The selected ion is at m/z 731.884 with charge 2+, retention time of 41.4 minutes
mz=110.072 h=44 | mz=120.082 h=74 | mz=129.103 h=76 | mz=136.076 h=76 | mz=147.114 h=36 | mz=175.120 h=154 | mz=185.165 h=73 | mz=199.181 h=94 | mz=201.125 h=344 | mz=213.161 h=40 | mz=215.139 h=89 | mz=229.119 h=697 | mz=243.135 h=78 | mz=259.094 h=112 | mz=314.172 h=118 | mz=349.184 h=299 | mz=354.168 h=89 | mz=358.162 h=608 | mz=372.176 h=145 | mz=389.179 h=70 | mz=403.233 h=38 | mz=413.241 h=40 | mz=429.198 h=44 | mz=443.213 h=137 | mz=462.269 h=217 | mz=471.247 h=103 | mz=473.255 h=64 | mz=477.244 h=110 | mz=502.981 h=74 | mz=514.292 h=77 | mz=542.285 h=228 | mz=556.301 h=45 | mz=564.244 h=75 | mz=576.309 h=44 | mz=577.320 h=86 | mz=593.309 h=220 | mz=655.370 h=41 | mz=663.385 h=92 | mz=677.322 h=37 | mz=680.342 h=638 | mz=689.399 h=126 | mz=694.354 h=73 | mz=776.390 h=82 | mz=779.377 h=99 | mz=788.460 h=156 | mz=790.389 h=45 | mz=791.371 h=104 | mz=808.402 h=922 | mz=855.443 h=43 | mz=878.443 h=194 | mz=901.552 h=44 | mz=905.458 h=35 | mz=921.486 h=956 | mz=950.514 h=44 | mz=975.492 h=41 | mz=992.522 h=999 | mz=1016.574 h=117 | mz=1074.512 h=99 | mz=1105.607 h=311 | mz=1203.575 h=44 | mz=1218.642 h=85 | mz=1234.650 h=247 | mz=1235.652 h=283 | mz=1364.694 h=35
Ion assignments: 175.120 [y1], 349.184 [y3], 462.269 [y4], 593.309 [y5], 680.342 [y6], 808.402 [y7], 921.486 [y8], 992.522 [y9], 1105.607 [y10], 1234.650 [y11], 229.119 [b2], 358.162 [b3], 471.247 [b4], 542.285 [b5], 655.370 [b6], 790.389 [y7-H2O], 791.371 [y7-NH3], 975.492 [y9-NH3], 201.125 [a2], 514.292 [a5], 215.139 [internal EL-CO], 243.135 [internal EL], 259.094 [internal EE], 314.172 [internal ELA], 354.168 [internal EEL-H2O], 372.176 [internal EEL], 443.213 [internal EELA], 1235.652 [y11 isotope]
Plausible peptides: {"VEELALQSMISSR": "99%"}
Chemical formula: C61H107N17O22S; Monoisotopic mass: 1461.7497 Da; Matched intensity: 76%; From protein: snRNA-activating protein complex subunit 5 (SNAPC5, O75971); Protein's organism: Homo sapiens

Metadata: The sample comes from Homo sapiens. The proteins were cleaved with trypsin. Note that fragmentation was by HCD.